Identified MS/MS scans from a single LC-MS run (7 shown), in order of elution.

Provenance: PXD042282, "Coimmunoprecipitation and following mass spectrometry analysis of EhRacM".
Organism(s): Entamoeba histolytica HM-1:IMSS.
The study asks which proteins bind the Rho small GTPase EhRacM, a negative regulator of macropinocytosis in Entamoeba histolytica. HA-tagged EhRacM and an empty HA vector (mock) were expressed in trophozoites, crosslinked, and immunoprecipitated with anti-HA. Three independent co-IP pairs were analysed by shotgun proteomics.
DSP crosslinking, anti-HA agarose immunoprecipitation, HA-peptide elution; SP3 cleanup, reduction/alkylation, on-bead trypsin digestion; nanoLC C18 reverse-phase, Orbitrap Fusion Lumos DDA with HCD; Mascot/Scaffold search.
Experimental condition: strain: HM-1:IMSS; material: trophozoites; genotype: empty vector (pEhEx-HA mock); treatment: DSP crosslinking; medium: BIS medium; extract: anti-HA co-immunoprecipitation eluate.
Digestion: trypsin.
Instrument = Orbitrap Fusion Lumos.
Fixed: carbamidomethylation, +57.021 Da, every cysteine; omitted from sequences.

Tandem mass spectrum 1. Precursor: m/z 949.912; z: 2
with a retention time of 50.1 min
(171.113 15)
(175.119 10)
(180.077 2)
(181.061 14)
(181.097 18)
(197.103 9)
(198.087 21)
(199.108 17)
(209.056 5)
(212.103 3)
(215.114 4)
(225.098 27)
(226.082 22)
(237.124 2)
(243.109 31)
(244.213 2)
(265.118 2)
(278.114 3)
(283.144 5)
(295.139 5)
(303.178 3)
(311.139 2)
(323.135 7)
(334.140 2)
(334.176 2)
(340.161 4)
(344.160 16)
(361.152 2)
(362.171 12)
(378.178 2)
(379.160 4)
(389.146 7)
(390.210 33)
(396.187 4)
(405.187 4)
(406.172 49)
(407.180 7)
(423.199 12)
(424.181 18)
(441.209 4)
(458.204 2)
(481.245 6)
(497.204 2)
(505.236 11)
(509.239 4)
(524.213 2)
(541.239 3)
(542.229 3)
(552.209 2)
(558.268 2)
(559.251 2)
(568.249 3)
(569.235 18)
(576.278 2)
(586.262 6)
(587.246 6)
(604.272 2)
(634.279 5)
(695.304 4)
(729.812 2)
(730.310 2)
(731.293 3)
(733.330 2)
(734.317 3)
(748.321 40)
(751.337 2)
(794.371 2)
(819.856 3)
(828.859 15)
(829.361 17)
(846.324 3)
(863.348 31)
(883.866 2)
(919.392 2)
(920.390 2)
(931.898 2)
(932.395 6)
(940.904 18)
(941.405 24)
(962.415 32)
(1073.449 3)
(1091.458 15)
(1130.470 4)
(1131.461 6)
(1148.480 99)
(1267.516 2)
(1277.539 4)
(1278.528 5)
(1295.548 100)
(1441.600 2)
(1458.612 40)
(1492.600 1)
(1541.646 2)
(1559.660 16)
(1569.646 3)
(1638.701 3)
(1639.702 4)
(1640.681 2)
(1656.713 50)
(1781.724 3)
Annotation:
175.119,y1 +R
303.178,y2 +Q
390.210,y3 +S
505.236,y4 +D
634.279,y5 +E
748.321,y6 +N
863.348,y7 +D
962.415,y8 +V
1091.458,y9 +E
1148.480,y10 +G
1295.548,y11 +F
1458.612,y12 +Y
729.812,y12²⁺
1559.660,y13 +T
1656.713,y14 +P
828.859,y14²⁺
243.109,b2 +QN
340.161,b3 +P
441.209,b4 +T
604.272,b5 +Y
751.337,b6 +F
730.310,y6-H2O
731.293,y6-NH3
846.324,y7-NH3
1073.449,y9-H2O
1130.470,y10-H2O
1131.461,y10-NH3
1277.539,y11-H2O
1278.528,y11-NH3
1541.646,y13-H2O
1638.701,y14-H2O
819.856,y14-H2O²⁺
225.098,b2-H2O
226.082,b2-NH3
323.135,b3-NH3
423.199,b4-H2O
424.181,b4-NH3
586.262,b5-H2O
587.246,b5-NH3
733.330,b6-H2O
734.317,b6-NH3
919.392,b8-H2O
215.114,a2
576.278,a5
940.904,precursor-H2O²⁺
941.405,precursor-NH3²⁺
171.113,internal-PT-CO
181.097,internal-PT-H2O
199.108,internal-PT
212.103,internal-NP
237.124,internal-TY-CO
265.118,internal-TY
283.144,internal-YF-CO
311.139,internal-YF
334.140,internal-FGE
344.160,internal-PTY-H2O
362.171,internal-PTY
497.204,internal-YFGE
509.239,internal-PTYF
695.304,internal-PTYFGE
829.361,y14²⁺ M+1
920.390,b8-H2O M+1
1639.702,y14-H2O M+1
Peptide: QNPTYFGEVDNEDSQR, very strong
Modifications: none; Calculated monoisotopic mass: 1897.8078 Da; Share of listed intensity explained: 80%; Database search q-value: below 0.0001; From protein: MIT domain protein (EHI_093860, C4LYH7); Residues: 444-459; Species: Entamoeba histolytica

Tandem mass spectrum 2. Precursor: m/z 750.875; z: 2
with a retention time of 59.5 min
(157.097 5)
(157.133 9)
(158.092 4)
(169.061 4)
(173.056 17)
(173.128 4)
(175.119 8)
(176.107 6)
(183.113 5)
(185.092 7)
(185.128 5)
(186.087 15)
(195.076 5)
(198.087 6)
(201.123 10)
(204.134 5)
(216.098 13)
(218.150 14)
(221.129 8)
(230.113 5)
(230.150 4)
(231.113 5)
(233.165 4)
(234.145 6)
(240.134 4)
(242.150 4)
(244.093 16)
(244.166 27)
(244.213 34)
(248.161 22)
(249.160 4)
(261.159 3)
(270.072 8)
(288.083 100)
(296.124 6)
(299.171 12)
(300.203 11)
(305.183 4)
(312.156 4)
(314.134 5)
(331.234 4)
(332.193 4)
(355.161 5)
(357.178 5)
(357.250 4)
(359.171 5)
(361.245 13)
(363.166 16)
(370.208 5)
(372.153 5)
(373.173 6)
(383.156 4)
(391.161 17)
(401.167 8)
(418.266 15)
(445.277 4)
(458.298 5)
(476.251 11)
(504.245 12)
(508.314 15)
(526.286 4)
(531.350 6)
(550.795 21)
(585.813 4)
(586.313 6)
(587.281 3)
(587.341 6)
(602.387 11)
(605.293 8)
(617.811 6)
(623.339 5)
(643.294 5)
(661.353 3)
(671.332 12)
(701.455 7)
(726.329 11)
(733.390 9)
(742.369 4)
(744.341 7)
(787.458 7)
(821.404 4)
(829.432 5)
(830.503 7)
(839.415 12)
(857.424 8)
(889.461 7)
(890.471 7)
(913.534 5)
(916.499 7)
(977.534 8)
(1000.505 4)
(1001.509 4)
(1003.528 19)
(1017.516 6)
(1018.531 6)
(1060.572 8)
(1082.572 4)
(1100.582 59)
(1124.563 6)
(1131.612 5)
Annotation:
244.166,y2 +PK
357.250,y3 +L
458.298,y4 +T
587.341,y5 +E
787.458,y7 +SI
916.499,y8 +E
1003.528,y9 +S
1100.582,y10 +P
550.795,y10²⁺
173.056,b2 +DG
288.083,b3 +D
401.167,b4 +L
1082.572,y10-H2O
270.072,b3-H2O
383.156,b4-H2O
373.173,a4
296.124,internal-PSE-H2O
314.134,internal-PSE
643.294,internal-PSESIE
Peptide: DGDLPSESIETLPK, very strong
Modifications: none; Calculated monoisotopic mass: 1499.7355 Da; Share of listed intensity explained: 34%; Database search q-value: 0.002; From protein: Protein SEY1 homolog 2 (EHI_054180, C4M6U3); Residues: 671-684; Species: Entamoeba histolytica

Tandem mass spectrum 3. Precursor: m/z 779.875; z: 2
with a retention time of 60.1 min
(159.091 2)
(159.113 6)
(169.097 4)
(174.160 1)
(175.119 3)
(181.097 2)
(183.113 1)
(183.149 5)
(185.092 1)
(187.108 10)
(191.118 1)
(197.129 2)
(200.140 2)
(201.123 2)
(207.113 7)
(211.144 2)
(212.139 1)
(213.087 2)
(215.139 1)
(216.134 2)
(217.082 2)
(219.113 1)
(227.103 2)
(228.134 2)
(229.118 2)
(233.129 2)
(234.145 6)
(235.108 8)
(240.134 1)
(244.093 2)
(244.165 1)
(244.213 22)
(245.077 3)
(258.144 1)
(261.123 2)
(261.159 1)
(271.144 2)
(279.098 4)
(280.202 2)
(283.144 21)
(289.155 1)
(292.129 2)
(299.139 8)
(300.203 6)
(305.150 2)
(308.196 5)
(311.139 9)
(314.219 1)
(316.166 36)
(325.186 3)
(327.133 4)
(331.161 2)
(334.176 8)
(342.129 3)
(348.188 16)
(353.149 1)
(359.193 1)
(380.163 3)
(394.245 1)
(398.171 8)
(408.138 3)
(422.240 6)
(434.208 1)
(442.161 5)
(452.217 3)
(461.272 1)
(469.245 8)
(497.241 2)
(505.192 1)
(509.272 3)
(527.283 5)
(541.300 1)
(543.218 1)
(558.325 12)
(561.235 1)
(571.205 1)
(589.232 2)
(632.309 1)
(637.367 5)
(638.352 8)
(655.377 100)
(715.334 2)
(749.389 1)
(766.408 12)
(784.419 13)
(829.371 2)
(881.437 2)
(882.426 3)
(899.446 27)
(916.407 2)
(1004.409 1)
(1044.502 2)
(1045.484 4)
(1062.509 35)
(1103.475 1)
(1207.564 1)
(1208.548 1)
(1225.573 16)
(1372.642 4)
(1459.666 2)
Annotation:
234.145,y2 +SK
348.188,y3 +N
461.272,y4 +I
558.325,y5 +P
655.377,y6 +P
784.419,y7 +E
899.446,y8 +D
1062.509,y9 +Y
1225.573,y10 +Y
1372.642,y11 +F
1459.666,y12 +S
187.108,b2 +VS
334.176,b3 +F
497.241,b4 +Y
216.134,y2-H2O
331.161,y3-NH3
541.300,y5-NH3
637.367,y6-H2O
638.352,y6-NH3
766.408,y7-H2O
881.437,y8-H2O
882.426,y8-NH3
1044.502,y9-H2O
1045.484,y9-NH3
1207.564,y10-H2O
1208.548,y10-NH3
169.097,b2-H2O
316.166,b3-H2O
159.113,a2
469.245,a4
183.149,internal-PI-CO
200.140,internal-IN-CO
207.113,internal-SF-CO
211.144,internal-PI
217.082,internal-DE-CO
227.103,internal-EP
228.134,internal-IN
235.108,internal-SF
245.077,internal-DE
279.098,internal-YD
283.144,internal-FY-CO
299.139,internal-YY-CO
308.196,internal-PPI
311.139,internal-FY
325.186,internal-PIN
327.133,internal-YY
342.129,internal-DEP
380.163,internal-SFY-H2O
398.171,internal-SFY
408.138,internal-YDE
422.240,internal-PPIN
442.161,internal-YYD
505.192,internal-YDEP
509.272,internal-PPINS
561.235,internal-SFYY
571.205,internal-YYDE
589.232,internal-FYYD
Peptide: VSFYYDEPPINSK, very strong
Modifications: none; Calculated monoisotopic mass: 1557.7351 Da; Share of listed intensity explained: 83%; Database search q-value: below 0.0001; From protein: Uncharacterized protein (EHI_164800, C4M1X3); Residues: 705-717; Species: Entamoeba histolytica

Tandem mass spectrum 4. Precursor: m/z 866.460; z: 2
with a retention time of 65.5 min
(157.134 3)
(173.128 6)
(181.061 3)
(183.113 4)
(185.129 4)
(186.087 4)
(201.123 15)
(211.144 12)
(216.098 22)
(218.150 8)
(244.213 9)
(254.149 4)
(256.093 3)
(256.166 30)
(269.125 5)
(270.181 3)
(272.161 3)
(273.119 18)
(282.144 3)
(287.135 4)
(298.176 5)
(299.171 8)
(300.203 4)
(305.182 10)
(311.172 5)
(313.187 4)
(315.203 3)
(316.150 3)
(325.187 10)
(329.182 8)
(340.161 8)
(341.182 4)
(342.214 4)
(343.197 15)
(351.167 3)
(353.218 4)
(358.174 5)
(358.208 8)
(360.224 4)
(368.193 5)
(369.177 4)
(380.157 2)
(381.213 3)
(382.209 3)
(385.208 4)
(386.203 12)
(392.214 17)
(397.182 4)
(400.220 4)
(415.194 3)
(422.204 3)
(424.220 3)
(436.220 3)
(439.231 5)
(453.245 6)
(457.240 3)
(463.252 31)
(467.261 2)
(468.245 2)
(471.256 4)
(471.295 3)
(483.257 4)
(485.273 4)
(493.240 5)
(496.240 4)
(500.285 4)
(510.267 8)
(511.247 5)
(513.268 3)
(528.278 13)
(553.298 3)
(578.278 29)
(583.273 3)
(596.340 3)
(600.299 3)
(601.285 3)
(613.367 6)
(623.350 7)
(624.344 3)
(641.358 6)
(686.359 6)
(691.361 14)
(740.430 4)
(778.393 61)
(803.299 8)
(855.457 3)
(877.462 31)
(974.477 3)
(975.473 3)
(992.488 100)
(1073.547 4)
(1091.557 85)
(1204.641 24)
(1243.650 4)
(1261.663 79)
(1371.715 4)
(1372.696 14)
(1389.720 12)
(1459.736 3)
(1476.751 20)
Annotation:
218.150,y2 +AK
305.182,y3 +S
392.214,y4 +S
463.252,y5 +A
578.278,y6 +D
691.361,y7 +I
778.393,y8 +S
877.462,y9 +V
439.231,y9²⁺
992.488,y10 +D
1091.557,y11 +V
1204.641,y12 +L
1261.663,y13 +G
1389.720,y14 +Q
1476.751,y15 +S
256.166,b3 +AAL
343.197,b4 +S
471.256,b5 +Q
528.278,b6 +G
641.358,b7 +L
740.430,b8 +V
855.457,b9 +D
201.123,y2-NH3
974.477,y10-H2O
1073.547,y11-H2O
1243.650,y13-H2O
1371.715,y14-H2O
1372.696,y14-NH3
686.359,y14-H2O²⁺
1459.736,y15-NH3
325.187,b4-H2O
453.245,b5-H2O
510.267,b6-H2O
511.247,b6-NH3
623.350,b7-H2O
315.203,a4
500.285,a6
613.367,a7
157.134,internal-AL-CO
185.129,internal-AL
186.087,internal-QG
216.098,internal-SQ
254.149,internal-ALS-H2O
270.181,internal-GLV
272.161,internal-ALS
273.119,internal-SQG
299.171,internal-QGL
311.172,internal-LSQ-H2O
316.150,internal-SID
329.182,internal-LSQ
385.208,internal-GLVD
386.203,internal-LSQG
400.220,internal-ALSQ
975.473,y10-H2O M+1
Peptide: AALSQGLVDVSIDASSAK, very strong
Modifications: none; Calculated monoisotopic mass: 1730.9050 Da; Share of listed intensity explained: 81%; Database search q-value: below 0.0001; From protein: Cysteine proteinase 2 (CP2, Q01958); Residues: 219-236; Species: Entamoeba histolytica

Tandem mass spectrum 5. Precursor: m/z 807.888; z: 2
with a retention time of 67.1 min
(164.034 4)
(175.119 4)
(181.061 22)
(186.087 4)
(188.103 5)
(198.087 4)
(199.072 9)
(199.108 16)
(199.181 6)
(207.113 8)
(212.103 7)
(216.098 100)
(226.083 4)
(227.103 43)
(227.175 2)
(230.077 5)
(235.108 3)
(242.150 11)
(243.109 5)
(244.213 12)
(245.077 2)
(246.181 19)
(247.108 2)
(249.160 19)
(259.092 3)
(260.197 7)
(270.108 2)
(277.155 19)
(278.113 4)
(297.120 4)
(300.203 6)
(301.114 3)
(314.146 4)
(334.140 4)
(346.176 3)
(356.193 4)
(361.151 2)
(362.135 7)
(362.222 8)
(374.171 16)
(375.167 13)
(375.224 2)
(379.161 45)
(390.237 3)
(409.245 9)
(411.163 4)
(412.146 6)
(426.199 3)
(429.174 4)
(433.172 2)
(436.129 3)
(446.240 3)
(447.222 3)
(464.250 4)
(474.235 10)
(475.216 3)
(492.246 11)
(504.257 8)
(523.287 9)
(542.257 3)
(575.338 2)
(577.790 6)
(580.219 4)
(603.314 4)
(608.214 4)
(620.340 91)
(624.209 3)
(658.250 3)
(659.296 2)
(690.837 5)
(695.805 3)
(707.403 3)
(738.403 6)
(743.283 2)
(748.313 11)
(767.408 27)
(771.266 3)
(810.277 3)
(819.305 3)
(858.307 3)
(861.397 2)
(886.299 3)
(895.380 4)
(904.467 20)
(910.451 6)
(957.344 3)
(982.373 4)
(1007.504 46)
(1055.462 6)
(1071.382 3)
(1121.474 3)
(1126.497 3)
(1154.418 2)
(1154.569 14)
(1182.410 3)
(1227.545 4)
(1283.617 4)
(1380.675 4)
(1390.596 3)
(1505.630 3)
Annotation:
260.197,y2 +IK
375.224,y3 +D
575.338,y5 +TV
738.403,y6 +Y
910.451,y8 +GD
1007.504,y9 +P
504.257,y9²⁺
1154.569,y10 +F
577.790,y10²⁺
1283.617,y11 +E
1380.675,y12 +P
690.837,y12²⁺
235.108,b2 +YA
314.146,b3-H2O
207.113,a2
Peptide: YAPEFPGDYTVDIK, strong
Modifications: none; Calculated monoisotopic mass: 1613.7613 Da; Share of listed intensity explained: 14%; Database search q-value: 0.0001; From protein: Actin binding protein, putative (EHI_104390, C4LZ50); Residues: 468-481; Species: Entamoeba histolytica

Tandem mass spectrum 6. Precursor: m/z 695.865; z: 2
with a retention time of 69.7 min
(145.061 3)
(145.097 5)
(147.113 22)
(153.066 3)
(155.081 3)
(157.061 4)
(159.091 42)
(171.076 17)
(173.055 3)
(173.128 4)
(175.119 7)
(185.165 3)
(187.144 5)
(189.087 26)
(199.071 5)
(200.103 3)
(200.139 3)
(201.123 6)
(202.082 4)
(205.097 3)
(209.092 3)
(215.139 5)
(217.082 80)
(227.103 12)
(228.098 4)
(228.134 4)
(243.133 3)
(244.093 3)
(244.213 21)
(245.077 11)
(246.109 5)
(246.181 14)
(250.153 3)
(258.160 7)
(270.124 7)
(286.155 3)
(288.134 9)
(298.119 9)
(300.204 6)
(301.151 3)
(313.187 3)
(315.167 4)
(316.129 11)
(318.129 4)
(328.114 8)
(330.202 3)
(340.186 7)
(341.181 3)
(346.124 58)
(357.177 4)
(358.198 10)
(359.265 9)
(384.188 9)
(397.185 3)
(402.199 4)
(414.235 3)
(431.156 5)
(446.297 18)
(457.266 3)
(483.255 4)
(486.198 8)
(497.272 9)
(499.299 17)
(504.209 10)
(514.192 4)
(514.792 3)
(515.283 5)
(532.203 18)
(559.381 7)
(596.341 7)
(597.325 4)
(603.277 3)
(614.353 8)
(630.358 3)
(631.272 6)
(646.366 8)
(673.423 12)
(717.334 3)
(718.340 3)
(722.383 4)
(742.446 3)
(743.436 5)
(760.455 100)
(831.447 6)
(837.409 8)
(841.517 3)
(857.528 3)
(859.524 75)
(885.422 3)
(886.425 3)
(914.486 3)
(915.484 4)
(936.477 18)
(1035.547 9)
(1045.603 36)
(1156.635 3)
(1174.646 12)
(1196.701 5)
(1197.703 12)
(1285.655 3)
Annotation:
147.113,y1 +K
246.181,y2 +V
359.265,y3 +L
446.297,y4 +S
559.381,y5 +L
673.423,y6 +N
760.455,y7 +S
859.524,y8 +V
1045.603,y9 +W
1174.646,y10 +E
217.082,b2 +TD
346.124,b3 +E
532.203,b4 +W
631.272,b5 +V
742.446,y7-H2O
743.436,y7-NH3
841.517,y8-H2O
514.792,y9-NH3²⁺
1156.635,y10-H2O
199.071,b2-H2O
328.114,b3-H2O
514.192,b4-H2O
189.087,a2
318.129,a3
504.209,a4
603.277,a5
173.128,internal-LS-CO
200.139,internal-NL-CO
201.123,internal-LS
202.082,internal-SN
228.134,internal-NL
245.077,internal-DE
258.160,internal-WV-CO
286.155,internal-WV
288.134,internal-EW-CO
298.119,internal-EW-H2O
301.151,internal-VSN
315.167,internal-SNL
316.129,internal-EW
402.199,internal-SNLS
414.235,internal-VSNL
431.156,internal-DEW
159.091,imm. W
Peptide: TDEWVSNLSLVK, very strong
Modifications: none; Calculated monoisotopic mass: 1389.7140 Da; Share of listed intensity explained: 67%; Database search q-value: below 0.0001; From protein: Alpha-1,4 glucan phosphorylase (EHI_138380, C4M3I0); Residues: 535-546; Species: Entamoeba histolytica
Another precursor seems to contribute: SGTLEINELM(ox)M(ox)GQFPGGIR (3+, m/z 694.67): b2 145.061, y1 175.119, b3 246.109, y5 499.299, y6 646.366, y8 831.447

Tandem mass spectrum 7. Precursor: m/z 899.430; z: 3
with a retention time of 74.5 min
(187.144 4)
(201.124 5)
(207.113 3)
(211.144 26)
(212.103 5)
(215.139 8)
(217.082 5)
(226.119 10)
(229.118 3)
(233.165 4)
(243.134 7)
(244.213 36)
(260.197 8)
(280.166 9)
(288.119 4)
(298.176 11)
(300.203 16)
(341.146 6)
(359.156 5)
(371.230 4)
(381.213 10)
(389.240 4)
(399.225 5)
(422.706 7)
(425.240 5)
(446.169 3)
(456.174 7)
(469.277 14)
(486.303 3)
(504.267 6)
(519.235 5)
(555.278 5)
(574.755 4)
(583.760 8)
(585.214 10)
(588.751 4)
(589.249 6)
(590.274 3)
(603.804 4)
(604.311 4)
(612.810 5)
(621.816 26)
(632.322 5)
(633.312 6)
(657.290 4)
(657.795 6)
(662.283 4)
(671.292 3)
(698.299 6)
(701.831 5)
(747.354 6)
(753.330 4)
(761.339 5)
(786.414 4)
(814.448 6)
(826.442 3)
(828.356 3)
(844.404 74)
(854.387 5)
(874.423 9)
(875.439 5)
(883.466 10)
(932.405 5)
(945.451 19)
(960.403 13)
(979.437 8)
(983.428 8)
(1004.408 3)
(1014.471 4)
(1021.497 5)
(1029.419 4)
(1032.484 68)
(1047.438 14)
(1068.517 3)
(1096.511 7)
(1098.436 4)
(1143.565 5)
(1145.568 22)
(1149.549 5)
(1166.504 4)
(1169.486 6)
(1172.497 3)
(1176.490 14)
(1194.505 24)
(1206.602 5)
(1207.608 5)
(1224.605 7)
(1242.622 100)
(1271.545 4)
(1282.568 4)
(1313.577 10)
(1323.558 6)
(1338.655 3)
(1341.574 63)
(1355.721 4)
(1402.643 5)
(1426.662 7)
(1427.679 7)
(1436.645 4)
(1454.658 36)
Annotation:
260.197,y2 +LK
389.240,y3 +E
504.267,y4 +D
633.312,y5 +E
747.354,y6 +N
844.404,y7 +P
422.706,y7²⁺
945.451,y8 +T
1032.484,y9 +S
1145.568,y10 +L
1242.622,y11 +P
621.816,y11²⁺
359.156,b4
589.249,b6 +TE
960.403,b9 +YAH
1047.438,b10 +S
1194.505,b11 +F
1341.574,b12 +F
671.292,b12²⁺
1454.658,b13 +I
371.230,y3-H2O
1014.471,y9-H2O
1224.605,y11-H2O
612.810,y11-H2O²⁺
226.119,b3-H2O
341.146,b4-H2O
1029.419,b10-H2O
1176.490,b11-H2O
588.751,b11-H2O²⁺
1323.558,b12-H2O
662.283,b12-H2O²⁺
1436.645,b13-H2O
932.405,a9
1166.504,a11
1313.577,a12
1426.662,a13
201.124,internal-LS
211.144,internal-IP
212.103,internal-PN
215.139,internal-EL-CO
217.082,internal-DT
243.134,internal-EL
280.166,internal-PLS-H2O
288.119,internal-TAD
298.176,internal-PLS
399.225,internal-PLST
456.174,internal-PNED
519.235,internal-HSFF
585.214,internal-PNEDE
698.299,internal-PNEDEL
Peptide: ATADTEYAHSFFIPLSTPNEDELK, very strong
Modifications: none; Calculated monoisotopic mass: 2695.2653 Da; Share of listed intensity explained: 71%; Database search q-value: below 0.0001; From protein: Dipeptidyl peptidase 3 (EHI_110750, C4LUC2); Residues: 573-596; Species: Entamoeba histolytica